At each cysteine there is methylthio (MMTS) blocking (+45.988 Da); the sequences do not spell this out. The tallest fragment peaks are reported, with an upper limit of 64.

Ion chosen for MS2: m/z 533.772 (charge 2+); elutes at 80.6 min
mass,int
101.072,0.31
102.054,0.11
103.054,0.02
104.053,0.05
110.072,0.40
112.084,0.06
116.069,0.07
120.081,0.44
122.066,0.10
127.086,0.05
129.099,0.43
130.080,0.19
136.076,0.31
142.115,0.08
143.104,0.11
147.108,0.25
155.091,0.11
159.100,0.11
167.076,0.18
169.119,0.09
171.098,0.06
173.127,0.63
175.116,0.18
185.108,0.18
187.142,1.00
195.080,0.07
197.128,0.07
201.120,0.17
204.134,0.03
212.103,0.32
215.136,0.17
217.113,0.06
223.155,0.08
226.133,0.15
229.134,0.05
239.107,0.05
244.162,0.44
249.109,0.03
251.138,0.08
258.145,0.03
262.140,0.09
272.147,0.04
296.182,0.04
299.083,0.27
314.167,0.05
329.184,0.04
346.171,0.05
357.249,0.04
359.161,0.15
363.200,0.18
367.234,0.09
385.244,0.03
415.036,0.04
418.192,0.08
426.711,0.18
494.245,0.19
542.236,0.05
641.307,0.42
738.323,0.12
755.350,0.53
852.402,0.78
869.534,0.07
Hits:
- TLPNFMTSR (almost certain, 99%)
Explained intensity: 44%
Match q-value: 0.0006
Stretches of unproven order: T1-L2, T7-S8
Matched peaks: 175.116 (y1), 363.200 (y3), 494.245 (y4), 641.307 (y5), 755.350 (y6), 852.402 (y7), 426.711 (y7^2), 215.136 (b2), 346.171 (y3-NH3), 239.107 (y4-NH3^2), 738.323 (y6-NH3), 418.192 (y7-NH3^2), 197.128 (b2-H2O), 187.142 (a2), 212.103 (int. PN), 104.053 (imm(M)), 120.081 (imm(F))

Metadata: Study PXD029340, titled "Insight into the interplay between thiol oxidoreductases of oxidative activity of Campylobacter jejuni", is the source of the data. Sample origin: Campylobacter jejuni subsp. jejuni 81116. The sample: strain: 81116; genome: CP000814; material: cells; extract: periplasmic proteins (osmotic shock, TCA precipitation); medium: BHI with 5% fetal bovine serum; time: 16-18 h; setting: microaerobic, 37 °C. Digestion was done with trypsin. Measured on Q Exactive.